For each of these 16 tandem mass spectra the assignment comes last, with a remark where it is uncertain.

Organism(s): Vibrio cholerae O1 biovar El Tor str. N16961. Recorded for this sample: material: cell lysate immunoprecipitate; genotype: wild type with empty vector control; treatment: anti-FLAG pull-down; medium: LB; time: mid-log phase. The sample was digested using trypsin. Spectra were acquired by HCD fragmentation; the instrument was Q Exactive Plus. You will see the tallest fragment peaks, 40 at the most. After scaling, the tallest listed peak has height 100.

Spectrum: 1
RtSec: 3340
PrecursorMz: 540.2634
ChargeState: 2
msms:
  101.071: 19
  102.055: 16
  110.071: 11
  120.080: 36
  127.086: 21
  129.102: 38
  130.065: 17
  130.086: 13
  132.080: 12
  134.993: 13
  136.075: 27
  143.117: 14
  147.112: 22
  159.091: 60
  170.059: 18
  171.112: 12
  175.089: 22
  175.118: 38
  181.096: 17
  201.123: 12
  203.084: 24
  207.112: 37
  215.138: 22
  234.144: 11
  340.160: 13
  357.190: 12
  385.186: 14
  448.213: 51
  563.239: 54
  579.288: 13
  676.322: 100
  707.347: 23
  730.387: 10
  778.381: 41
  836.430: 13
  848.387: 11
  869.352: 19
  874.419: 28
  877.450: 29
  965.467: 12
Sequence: AMVAQFQER
Conf.: strong, 90%
Next best: none in contention
Monoisotopic mass: 1078.5230 Da; Protein match: Serine hydroxymethyltransferase 1 (glyA1, Q9KTG1); Residues the ladder does not order: A1-M2, F6-E8
Fragment matches: {"175.12": "y1+", "579.29": "y4+", "707.35": "y5+", "778.38": "y6+", "877.45": "y7+", "203.08": "b2+", "175.09": "a2+", "101.07": "Q immonium", "102.06": "E immonium", "120.08": "F immonium"}

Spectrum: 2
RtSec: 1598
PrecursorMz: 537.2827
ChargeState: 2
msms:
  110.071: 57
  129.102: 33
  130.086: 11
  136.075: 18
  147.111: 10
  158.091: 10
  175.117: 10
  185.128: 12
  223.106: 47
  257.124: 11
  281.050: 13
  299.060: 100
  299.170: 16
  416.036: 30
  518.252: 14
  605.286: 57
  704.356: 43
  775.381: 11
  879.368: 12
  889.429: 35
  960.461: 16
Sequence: IANAVSGGGEAK
Conf.: very strong, 99%
Next best: none in contention
Monoisotopic mass: 1072.5513 Da; Protein match: Uncharacterized protein (VC_A0582, Q9KM07); Residues the ladder does not order: G7-A11
Fragment matches: {"147.11": "y1+", "518.25": "y6+", "605.29": "y7+", "704.36": "y8+", "775.38": "y9+", "889.43": "y10+", "960.46": "y11+", "185.13": "b2+", "299.17": "b3+", "129.10": "y1-H2O+", "130.09": "y1-NH3+", "257.12": "int(ANA)"}

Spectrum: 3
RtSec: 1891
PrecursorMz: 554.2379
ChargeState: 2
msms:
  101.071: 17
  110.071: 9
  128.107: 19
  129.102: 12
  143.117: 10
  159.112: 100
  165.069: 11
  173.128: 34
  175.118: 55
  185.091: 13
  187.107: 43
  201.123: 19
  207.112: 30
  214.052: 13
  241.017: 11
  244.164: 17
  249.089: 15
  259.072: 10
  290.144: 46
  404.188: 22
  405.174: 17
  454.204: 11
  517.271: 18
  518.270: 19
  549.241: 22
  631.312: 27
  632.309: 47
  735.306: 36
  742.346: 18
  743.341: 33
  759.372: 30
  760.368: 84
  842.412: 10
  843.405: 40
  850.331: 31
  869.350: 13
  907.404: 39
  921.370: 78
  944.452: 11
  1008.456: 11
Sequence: GIM[+15.9949]DEDAANR
Conf.: weak, 55%
Next best: TDNGSDLDNR selected as M+1, very weak, 15%
More than one peptide fits the precursor and some of the fragments.
Fragment matches, taking the likeliest candidate: {"175.12": "y1+", "143.12": "a2+"}

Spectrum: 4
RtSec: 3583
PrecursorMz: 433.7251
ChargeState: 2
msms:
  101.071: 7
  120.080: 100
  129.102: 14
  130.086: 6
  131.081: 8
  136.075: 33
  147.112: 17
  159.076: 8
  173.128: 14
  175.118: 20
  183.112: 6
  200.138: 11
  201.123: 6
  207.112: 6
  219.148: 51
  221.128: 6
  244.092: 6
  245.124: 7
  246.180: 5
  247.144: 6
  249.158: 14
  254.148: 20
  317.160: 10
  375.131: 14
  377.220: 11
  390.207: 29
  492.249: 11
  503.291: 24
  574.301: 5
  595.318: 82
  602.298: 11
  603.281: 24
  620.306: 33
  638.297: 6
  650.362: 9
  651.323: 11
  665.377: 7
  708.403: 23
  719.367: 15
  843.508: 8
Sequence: FVQDMVK
Conf.: very strong, 99%
Next best: none in contention
Monoisotopic mass: 865.4368 Da; Protein match: Chromosomal replication initiator protein DnaA (dnaA, Q9KVX6); Residues the ladder does not order: none
Fragment matches: {"147.11": "y1+", "246.18": "y2+", "377.22": "y3+", "492.25": "y4+", "620.31": "y5+", "719.37": "y6+", "247.14": "b2+", "129.10": "y1-H2O+", "130.09": "y1-NH3+", "602.30": "y5-H2O+", "603.28": "y5-NH3+", "219.15": "a2+", "244.09": "int(QD)", "375.13": "int(QDM)", "101.07": "Q immonium", "120.08": "F immonium"}

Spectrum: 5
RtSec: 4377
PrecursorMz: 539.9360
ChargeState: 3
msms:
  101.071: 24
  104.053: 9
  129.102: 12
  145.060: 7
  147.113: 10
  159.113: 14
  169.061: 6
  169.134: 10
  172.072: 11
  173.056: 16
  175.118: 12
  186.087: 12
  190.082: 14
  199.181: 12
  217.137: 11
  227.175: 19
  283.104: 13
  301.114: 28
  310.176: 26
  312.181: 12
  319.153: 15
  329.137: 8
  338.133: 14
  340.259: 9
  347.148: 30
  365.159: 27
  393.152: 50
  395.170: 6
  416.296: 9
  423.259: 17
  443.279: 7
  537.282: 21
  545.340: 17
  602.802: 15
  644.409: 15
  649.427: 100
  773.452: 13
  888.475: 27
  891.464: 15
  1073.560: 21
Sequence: DGQLMGQDEVEKLR
Conf.: very strong, 99%
Next best: none in contention
Monoisotopic mass: 1616.7828 Da; Protein match: Chaperone protein Skp (skp, Q9KPW1); Residues the ladder does not order: D1-G2, G6-Q7, K12-L13
Fragment matches: {"175.12": "y1+", "416.30": "y3+", "545.34": "y4+", "644.41": "y5+", "773.45": "y6+", "888.48": "y7+", "1073.56": "y9+", "537.28": "y9++", "602.80": "y10++", "173.06": "b2+", "301.11": "b3+", "283.10": "b3-H2O+", "145.06": "a2+", "101.07": "Q immonium", "104.05": "M immonium"}

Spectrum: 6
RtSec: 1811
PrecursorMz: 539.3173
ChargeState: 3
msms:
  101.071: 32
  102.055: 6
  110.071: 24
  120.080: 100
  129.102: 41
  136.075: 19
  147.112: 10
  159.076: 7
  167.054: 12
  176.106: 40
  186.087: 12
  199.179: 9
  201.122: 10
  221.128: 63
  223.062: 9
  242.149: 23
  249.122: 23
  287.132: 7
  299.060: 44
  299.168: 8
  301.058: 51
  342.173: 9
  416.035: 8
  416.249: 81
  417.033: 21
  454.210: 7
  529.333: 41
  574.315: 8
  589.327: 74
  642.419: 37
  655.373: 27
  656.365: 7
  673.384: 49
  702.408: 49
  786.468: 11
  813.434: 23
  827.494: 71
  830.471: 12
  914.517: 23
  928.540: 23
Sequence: KTSVGTVIQIGGNITK
Conf.: strong, 90%
Next best: none in contention
Monoisotopic mass: 1614.9305 Da; Protein match: Cell division protein FtsZ (ftsZ, Q9KPH1); Residues the ladder does not order: K1-V4, G5-T6, G11-T15
Fragment matches: {"147.11": "y1+", "589.33": "y6+", "702.41": "y7+", "830.47": "y8+", "416.25": "b4+", "574.32": "b6+", "673.38": "b7+", "786.47": "b8+", "914.52": "b9+", "129.10": "y1-H2O+", "813.43": "y8-NH3+", "299.17": "b3-H2O+", "655.37": "b7-H2O+", "656.37": "b7-NH3+", "342.17": "int(IGGN)", "101.07": "Q immonium"}

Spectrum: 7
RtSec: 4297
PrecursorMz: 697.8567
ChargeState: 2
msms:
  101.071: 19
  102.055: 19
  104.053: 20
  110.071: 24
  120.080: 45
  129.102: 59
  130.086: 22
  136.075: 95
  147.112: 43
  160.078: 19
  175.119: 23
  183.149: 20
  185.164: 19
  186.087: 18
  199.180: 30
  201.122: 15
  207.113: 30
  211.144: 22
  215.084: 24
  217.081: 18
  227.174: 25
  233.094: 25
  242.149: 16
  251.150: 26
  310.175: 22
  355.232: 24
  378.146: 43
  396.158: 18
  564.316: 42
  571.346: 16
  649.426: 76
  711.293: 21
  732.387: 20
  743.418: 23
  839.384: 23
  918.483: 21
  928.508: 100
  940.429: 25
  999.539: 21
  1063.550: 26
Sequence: MTYAPVNDVLSGK
Conf.: strong, 90%
Next best: none in contention
Monoisotopic mass: 1393.6912 Da; Protein match: Asparagine--tRNA ligase (asnS, Q9KSF9); Residues the ladder does not order: M1-T2, P5-V6, N7-G12
Fragment matches: {"147.11": "y1+", "732.39": "y7+", "928.51": "y9+", "999.54": "y10+", "233.09": "b2+", "396.16": "b3+", "129.10": "y1-H2O+", "130.09": "y1-NH3+", "215.08": "b2-H2O+", "378.15": "b3-H2O+", "104.05": "M immonium", "136.08": "Y immonium"}

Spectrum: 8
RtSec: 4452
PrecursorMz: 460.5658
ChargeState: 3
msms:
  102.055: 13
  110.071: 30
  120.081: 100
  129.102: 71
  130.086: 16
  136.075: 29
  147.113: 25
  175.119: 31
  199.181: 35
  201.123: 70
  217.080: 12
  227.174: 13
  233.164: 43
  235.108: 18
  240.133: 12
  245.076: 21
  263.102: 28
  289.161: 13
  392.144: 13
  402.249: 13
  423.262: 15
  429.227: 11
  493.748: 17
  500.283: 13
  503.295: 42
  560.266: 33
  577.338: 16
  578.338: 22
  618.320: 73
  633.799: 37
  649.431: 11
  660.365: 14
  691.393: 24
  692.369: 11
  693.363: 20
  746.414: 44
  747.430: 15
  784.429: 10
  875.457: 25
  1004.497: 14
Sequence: IFDEEKDTLNR
Conf.: very strong, 99%
Next best: none in contention
Monoisotopic mass: 1378.6729 Da; Protein match: Nucleoid occlusion factor SlmA (slmA, Q9KVD2); Residues the ladder does not order: none
Fragment matches: {"175.12": "y1+", "289.16": "y2+", "402.25": "y3+", "503.30": "y4+", "618.32": "y5+", "746.41": "y6+", "875.46": "y7+", "1004.50": "y8+", "560.27": "y9++", "633.80": "y10++", "429.23": "y7-H2O++", "493.75": "y8-H2O++", "233.16": "a2+", "217.08": "int(DT)", "235.11": "int(FD-CO)", "245.08": "int(DE)", "263.10": "int(FD)", "392.14": "int(FDE)", "102.06": "E immonium", "120.08": "F immonium"}

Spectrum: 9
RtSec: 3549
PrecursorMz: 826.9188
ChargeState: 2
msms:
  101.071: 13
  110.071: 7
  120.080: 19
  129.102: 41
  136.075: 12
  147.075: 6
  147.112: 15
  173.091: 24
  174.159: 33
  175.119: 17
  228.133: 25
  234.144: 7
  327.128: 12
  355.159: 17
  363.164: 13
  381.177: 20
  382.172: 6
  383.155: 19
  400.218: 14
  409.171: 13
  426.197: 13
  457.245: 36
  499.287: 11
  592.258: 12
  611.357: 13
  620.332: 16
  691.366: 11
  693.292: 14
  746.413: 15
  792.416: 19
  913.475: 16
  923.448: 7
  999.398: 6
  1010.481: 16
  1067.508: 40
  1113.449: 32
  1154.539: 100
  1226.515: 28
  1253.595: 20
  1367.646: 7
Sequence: TALNVSGSMTAGTVTSR
Conf.: very strong, 99%
Next best: none in contention
Monoisotopic mass: 1651.8199 Da; Protein match: Sodium/dicarboxylate symporter (VC_1235, Q9KSM1); Residues the ladder does not order: T1-A2, G12-S16
Fragment matches: {"175.12": "y1+", "620.33": "y6+", "691.37": "y7+", "792.42": "y8+", "923.45": "y9+", "1010.48": "y10+", "1067.51": "y11+", "1154.54": "y12+", "1253.60": "y13+", "1367.65": "y14+", "173.09": "b2+", "400.22": "b4+", "499.29": "b5+"}

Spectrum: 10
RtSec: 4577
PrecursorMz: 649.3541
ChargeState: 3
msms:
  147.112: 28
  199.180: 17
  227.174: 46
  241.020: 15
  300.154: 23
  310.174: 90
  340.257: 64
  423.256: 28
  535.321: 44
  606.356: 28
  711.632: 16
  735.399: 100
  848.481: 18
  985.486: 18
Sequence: LADLSEALDGLIEAGAFIK
Conf.: strong, 90%
Next best: none in contention
Monoisotopic mass: 1945.0408 Da; Protein match: DNA gyrase subunit B (gyrB, Q9KVX3); Residues the ladder does not order: L1-D3, L4-G10, G15-I18
Fragment matches: {"147.11": "y1+", "535.32": "y5+", "606.36": "y6+", "735.40": "y7+", "848.48": "y8+", "300.15": "b3+", "985.49": "b10+", "199.18": "int(LI-CO)", "227.17": "int(LI)"}

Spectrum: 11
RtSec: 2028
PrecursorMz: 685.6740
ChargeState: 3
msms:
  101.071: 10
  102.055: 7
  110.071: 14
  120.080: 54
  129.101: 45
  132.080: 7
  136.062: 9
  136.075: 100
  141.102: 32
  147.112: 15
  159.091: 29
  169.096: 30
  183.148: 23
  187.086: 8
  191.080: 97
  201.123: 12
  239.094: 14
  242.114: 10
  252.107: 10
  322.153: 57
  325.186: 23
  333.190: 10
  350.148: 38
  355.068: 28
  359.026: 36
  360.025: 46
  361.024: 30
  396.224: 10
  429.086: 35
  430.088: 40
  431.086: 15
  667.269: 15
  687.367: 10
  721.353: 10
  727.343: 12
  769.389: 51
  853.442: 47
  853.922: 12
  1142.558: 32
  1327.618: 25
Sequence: YWPAPLNASSIQQEHWK
Conf.: strong, 90%
Next best: none in contention
Monoisotopic mass: 2054.0010 Da; Protein match: ABC-type transport auxiliary lipoprotein component domain-containing protein (VC_1755, Q9KR87); Residues the ladder does not order: Y1-W2, P3-A4, P5-L6, N7-A8, S9-Q12, Q13-H15
Fragment matches: {"147.11": "y1+", "333.19": "y2+", "727.34": "y5+", "1142.56": "y9+", "1327.62": "y11+", "769.39": "y13++", "853.44": "y15++", "350.15": "b2+", "129.10": "y1-H2O+", "322.15": "a2+", "325.19": "int(PLN)", "396.22": "int(APLN)", "101.07": "Q immonium", "102.06": "E immonium", "110.07": "H immonium", "136.08": "Y immonium", "159.09": "W immonium"}

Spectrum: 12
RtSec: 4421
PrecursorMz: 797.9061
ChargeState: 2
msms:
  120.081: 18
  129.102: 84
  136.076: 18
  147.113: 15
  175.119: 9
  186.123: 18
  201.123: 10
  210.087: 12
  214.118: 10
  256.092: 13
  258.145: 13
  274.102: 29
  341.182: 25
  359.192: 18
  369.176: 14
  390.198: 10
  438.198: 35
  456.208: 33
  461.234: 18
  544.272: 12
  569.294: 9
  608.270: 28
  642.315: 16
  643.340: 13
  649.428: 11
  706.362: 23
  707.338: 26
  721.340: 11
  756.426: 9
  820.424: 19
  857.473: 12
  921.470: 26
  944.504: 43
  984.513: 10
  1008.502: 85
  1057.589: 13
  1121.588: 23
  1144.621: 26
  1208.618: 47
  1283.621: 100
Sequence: ESGLSISTLVM[+15.9949]ANEK
Conf.: very strong, 99%
Next best: none in contention
Monoisotopic mass: 1593.7920 Da; Protein match: L-serine dehydratase (VC_1300, Q9KSF6); Residues the ladder does not order: E1-G3, N13-E14
Fragment matches: {"147.11": "y1+", "390.20": "y3+", "461.23": "y4+", "608.27": "y5+", "707.34": "y6+", "820.42": "y7+", "921.47": "y8+", "1008.50": "y9+", "1121.59": "y10+", "1208.62": "y11+", "274.10": "b3+", "129.10": "y1-H2O+", "258.15": "y2-H2O+", "544.27": "y5-CH4SO+", "643.34": "y6-CH4SO+", "756.43": "y7-CH4SO+", "857.47": "y8-CH4SO+", "944.50": "y9-CH4SO+", "1057.59": "y10-CH4SO+", "1144.62": "y11-CH4SO+", "256.09": "b3-H2O+", "369.18": "b4-H2O+", "456.21": "b5-H2O+", "569.29": "b6-H2O+", "201.12": "int(LS)"}

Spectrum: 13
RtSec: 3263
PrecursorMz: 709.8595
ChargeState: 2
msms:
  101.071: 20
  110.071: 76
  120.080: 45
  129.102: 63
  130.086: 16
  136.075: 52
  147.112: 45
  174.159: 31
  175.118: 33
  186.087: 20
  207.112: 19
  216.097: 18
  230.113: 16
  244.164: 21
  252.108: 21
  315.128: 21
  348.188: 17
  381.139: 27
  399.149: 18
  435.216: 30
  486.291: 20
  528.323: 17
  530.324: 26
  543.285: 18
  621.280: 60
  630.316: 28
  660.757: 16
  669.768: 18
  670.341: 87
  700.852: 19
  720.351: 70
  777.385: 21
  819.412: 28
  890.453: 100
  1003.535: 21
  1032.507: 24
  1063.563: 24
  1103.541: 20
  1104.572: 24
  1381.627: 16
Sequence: QGETLGIVGESGSGK
Conf.: very strong, 99%
Next best: none in contention
Monoisotopic mass: 1417.7049 Da; Residues the ladder does not order: Q1-G2, G6-I7, G9-E10, G12-G14
Fragment matches: {"147.11": "y1+", "348.19": "y4+", "435.22": "y5+", "621.28": "y7+", "720.35": "y8+", "890.45": "y10+", "1003.54": "y11+", "1104.57": "y12+", "186.09": "b2+", "315.13": "b3+", "129.10": "y1-H2O+", "130.09": "y1-NH3+", "399.15": "b4-NH3+", "101.07": "a1+", "700.85": "precursor-H2O++"}

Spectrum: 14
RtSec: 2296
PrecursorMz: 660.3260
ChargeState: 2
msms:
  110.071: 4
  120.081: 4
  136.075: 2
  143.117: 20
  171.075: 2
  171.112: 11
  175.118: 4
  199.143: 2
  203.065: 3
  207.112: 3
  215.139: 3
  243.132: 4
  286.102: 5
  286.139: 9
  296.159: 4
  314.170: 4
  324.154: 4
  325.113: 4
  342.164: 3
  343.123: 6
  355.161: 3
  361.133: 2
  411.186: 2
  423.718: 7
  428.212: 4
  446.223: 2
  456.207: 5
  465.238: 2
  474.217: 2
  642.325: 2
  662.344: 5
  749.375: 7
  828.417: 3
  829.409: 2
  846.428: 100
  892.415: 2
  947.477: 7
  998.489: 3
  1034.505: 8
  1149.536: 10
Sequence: GIDSTPSGSEITR
Conf.: very strong, 99%
Next best: none in contention
Monoisotopic mass: 1318.6365 Da; Protein match: High frequency lysogenization protein HflD homolog (hflD, Q9KSX9); Residues the ladder does not order: G1-I2, G8-T12
Fragment matches: {"175.12": "y1+", "662.34": "y6+", "749.38": "y7+", "846.43": "y8+", "423.72": "y8++", "947.48": "y9+", "1034.51": "y10+", "1149.54": "y11+", "171.11": "b2+", "286.14": "b3+", "474.22": "b5+", "828.42": "y8-H2O+", "829.41": "y8-NH3+", "465.24": "y9-H2O++", "355.16": "b4-H2O+", "456.21": "b5-H2O+", "143.12": "a2+", "446.22": "a5+", "203.07": "int(DS)", "215.14": "int(IT)", "243.13": "int(EI)", "361.13": "int(SGSE)"}

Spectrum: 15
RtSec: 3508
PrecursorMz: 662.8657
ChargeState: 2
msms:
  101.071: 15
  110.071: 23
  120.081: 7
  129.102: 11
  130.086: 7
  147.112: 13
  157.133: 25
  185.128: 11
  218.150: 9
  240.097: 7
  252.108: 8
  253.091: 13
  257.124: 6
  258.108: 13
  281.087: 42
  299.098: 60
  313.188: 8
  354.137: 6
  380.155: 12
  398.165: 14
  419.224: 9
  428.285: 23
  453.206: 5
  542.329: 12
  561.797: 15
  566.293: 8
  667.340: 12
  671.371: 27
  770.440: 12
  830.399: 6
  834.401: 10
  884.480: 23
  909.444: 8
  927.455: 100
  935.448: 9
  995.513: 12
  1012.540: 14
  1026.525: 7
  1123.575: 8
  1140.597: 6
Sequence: AIQQNVENPLAK
Conf.: very strong, 99%
Next best: none in contention
Monoisotopic mass: 1323.7147 Da; Protein match: Chaperone protein ClpB (clpB, Q9KU18); Residues the ladder does not order: A1-I2, P9-L10
Fragment matches: {"147.11": "y1+", "218.15": "y2+", "428.29": "y4+", "542.33": "y5+", "671.37": "y6+", "770.44": "y7+", "884.48": "y8+", "1012.54": "y9+", "1140.60": "y10+", "185.13": "b2+", "313.19": "b3+", "129.10": "y1-H2O+", "130.09": "y1-NH3+", "995.51": "y9-NH3+", "1123.58": "y10-NH3+", "561.80": "y10-H2O++", "157.13": "a2+", "101.07": "Q immonium"}

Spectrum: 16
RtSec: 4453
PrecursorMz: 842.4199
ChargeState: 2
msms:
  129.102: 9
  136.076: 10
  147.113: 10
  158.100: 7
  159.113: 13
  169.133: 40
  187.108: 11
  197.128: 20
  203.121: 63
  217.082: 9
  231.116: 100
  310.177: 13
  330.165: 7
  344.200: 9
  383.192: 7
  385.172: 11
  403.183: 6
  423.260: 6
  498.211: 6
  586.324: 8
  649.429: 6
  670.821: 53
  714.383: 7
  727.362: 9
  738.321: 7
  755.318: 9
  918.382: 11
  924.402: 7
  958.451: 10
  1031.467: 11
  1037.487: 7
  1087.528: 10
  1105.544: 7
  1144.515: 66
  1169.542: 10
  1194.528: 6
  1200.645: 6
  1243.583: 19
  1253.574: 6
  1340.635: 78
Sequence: MVIPVGEDEQYLYK
Conf.: very strong, 99%
Next best: none in contention
Monoisotopic mass: 1682.8226 Da; Protein match: Protein-L-isoaspartate O-methyltransferase (pcm, Q9KUI8); Residues the ladder does not order: M1-V2, G6-E7, D8-E9
Fragment matches: {"147.11": "y1+", "310.18": "y2+", "423.26": "y3+", "586.32": "y4+", "714.38": "y5+", "958.45": "y7+", "1144.52": "y9+", "1243.58": "y10+", "1340.64": "y11+", "670.82": "y11++", "727.36": "y12++", "231.12": "b2+", "344.20": "b3+", "129.10": "y1-H2O+", "203.12": "a2+", "169.13": "int(PV-CO)", "197.13": "int(PV)", "383.19": "int(PVGE)", "136.08": "Y immonium"}